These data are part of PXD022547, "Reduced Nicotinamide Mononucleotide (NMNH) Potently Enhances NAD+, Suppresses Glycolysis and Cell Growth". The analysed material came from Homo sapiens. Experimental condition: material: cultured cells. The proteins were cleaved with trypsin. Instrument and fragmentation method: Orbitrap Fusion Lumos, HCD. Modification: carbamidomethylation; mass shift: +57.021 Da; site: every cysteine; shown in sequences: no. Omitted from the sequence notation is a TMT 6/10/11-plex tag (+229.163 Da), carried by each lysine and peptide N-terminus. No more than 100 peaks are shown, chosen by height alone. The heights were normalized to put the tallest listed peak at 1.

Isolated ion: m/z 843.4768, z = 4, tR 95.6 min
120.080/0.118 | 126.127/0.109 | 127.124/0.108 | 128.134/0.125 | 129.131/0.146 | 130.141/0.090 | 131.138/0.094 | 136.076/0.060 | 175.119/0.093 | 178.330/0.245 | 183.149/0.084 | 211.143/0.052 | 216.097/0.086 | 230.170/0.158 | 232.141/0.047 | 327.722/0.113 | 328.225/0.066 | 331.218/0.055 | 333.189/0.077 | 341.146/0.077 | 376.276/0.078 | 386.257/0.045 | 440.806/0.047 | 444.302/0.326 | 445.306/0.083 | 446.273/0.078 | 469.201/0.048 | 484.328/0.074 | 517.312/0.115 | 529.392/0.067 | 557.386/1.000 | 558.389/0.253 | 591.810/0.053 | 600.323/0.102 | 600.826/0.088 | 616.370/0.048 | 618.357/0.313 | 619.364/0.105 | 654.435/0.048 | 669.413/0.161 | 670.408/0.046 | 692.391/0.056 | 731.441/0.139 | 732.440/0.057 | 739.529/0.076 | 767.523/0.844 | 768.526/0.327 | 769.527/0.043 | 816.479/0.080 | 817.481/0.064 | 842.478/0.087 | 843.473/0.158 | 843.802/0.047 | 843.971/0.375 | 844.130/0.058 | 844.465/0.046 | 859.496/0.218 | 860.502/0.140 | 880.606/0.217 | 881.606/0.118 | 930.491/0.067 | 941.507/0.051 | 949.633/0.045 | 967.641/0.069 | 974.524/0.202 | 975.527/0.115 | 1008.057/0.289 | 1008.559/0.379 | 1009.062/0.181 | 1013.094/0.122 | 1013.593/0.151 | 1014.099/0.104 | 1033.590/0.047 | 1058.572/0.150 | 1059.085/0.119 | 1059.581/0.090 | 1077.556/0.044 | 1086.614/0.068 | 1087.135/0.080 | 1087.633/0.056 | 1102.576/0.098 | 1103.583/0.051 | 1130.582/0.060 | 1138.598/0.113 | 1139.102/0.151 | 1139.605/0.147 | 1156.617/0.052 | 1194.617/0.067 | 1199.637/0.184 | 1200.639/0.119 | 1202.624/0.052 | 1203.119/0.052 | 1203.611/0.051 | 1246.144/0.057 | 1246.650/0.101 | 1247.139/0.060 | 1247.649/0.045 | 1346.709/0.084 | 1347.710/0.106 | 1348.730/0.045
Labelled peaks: 120.080 imm. F | 126.127 reporter ion | 127.124 reporter ion | 128.134 reporter ion | 129.131 reporter ion | 130.141 reporter ion | 131.138 reporter ion | 175.119 y1 | 183.149 internal-IP-CO | 211.143 internal-IP | 216.097 internal-SQ | 230.170 intact tag | 232.141 y2 | 331.218 b1 | 333.189 y3 | 341.146 internal-PQD | 444.302 b2 | 445.306 b2+i | 446.273 y4 | 469.201 internal-PQDQ | 517.312 y5 | 529.392 a3 | 557.386 b3 | 558.389 b3+i | 591.810 y11-NH3²⁺ | 600.323 y11²⁺ | 600.826 y11²⁺+i | 618.357 y6 | 619.364 y6+i | 654.435 b4 | 669.413 internal-PKVD | 731.441 y7 | 732.440 y7+i | 739.529 a5 | 767.523 b5 | 768.526 b5+i | 769.527 b5+2i | 816.479 internal-PKVDF | 817.481 internal-PKVDF+i | 843.473 parent⁴⁺ | 859.496 y8 | 860.502 y8+i | 880.606 b6 | 881.606 b6+i | 949.633 b7-H2O | 967.641 b7 | 974.524 y9 | 975.527 y9+i | 1008.057 y16²⁺ | 1008.559 y16²⁺+i | 1009.062 y16²⁺+2i | 1013.094 b14²⁺ | 1013.593 b14²⁺+i | 1014.099 b14²⁺+2i | 1058.572 y17²⁺ | 1086.614 b15²⁺ | 1102.576 y10 | 1103.583 y10+i | 1138.598 y18²⁺ | 1139.102 y18²⁺+i | 1139.605 y18²⁺+2i | 1199.637 y11 | 1200.639 y11+i | 1202.624 y19²⁺ | 1203.119 y19²⁺+i | 1203.611 y19²⁺+2i | 1246.144 y20²⁺ | 1246.650 y20²⁺+i | 1346.709 y12 | 1347.710 y12+i
Likeliest peptide: TIIPLISQCTPKVDFPQDQLTALTGR (0.99)
Bonds covered: 22 of 25; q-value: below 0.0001; Source protein: Malate dehydrogenase, mitochondrial (MDH2, P40926); Protein positions: 204-229